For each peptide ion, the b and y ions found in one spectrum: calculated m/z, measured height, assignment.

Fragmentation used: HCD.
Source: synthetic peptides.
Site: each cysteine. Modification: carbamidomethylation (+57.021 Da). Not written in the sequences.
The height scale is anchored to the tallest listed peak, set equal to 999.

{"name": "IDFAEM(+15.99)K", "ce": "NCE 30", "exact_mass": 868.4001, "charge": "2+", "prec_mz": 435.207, "ions": [[147.113, 130, "y1+"], [229.118, 519, "b2+"], [294.148, 529, "y2+"], [321.152, 60, "y5++"], [376.187, 20, "b3+"], [423.191, 200, "y3+"], [494.228, 400, "y4+"], [641.296, 879, "y5+"], [756.323, 999, "y6+"]]}

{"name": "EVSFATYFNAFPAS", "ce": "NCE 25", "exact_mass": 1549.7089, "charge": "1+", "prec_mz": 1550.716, "ions": [[274.140, 280, "y3+"], [421.208, 120, "y4+"], [463.219, 20, "b4+"], [534.256, 110, "b5+"], [606.288, 30, "y6+"], [635.304, 130, "b6+"], [753.357, 150, "y7+"], [798.367, 280, "b7+"], [916.420, 40, "y8+"], [945.435, 210, "b8+"], [1059.478, 160, "b9+"], [1130.515, 999, "b10+"], [1277.584, 380, "b11+"]]}

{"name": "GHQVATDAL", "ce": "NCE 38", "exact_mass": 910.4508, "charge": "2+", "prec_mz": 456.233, "ions": [[132.102, 699, "y1+"], [195.088, 679, "b2+"], [203.139, 180, "y2+"], [247.130, 10, "b5++"], [297.653, 20, "b6++"], [323.146, 999, "b3+"], [422.215, 430, "b4+"], [493.252, 230, "b5+"], [594.299, 50, "b6+"], [709.326, 110, "b7+"], [780.363, 10, "b8+"]]}

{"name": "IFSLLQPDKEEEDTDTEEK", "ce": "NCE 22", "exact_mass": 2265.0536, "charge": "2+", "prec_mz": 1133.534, "ions": [[276.155, 430, "y2+"], [348.192, 300, "b3+"], [461.276, 330, "b4+"], [506.246, 659, "y4+"], [574.360, 320, "b5+"], [702.419, 589, "b6+"], [722.320, 509, "y6+"], [966.390, 180, "y8+"], [1003.458, 120, "y17++"], [1095.432, 190, "y9+"], [1352.570, 180, "y11+"], [1544.748, 240, "b13+"], [1564.650, 999, "y13+"]]}

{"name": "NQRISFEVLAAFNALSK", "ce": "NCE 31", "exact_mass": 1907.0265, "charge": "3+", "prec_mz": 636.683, "ions": [[147.113, 70, "y1+"], [234.145, 160, "y2+"], [243.109, 50, "b2+"], [340.192, 10, "y6++"], [347.229, 90, "y3+"], [373.701, 20, "b6++"], [399.210, 50, "b3+"], [418.266, 90, "y4+"], [438.222, 290, "b7++"], [467.771, 10, "y9++"], [487.756, 300, "b8++"], [512.294, 50, "b4+"], [532.309, 170, "y5+"], [544.298, 110, "b9++"], [579.817, 40, "b10++"], [599.326, 90, "b5+"], [615.336, 30, "b11++"], [679.377, 470, "y6+"], [746.394, 130, "b6+"], [750.414, 759, "y7+"], [781.410, 20, "b14++"], [821.452, 999, "y8+"], [833.470, 40, "y15++"], [875.437, 989, "b7+"], [934.536, 330, "y9+"], [974.505, 919, "b8+"], [1033.604, 70, "y10+"], [1087.589, 100, "b9+"], [1229.664, 10, "b11+"]]}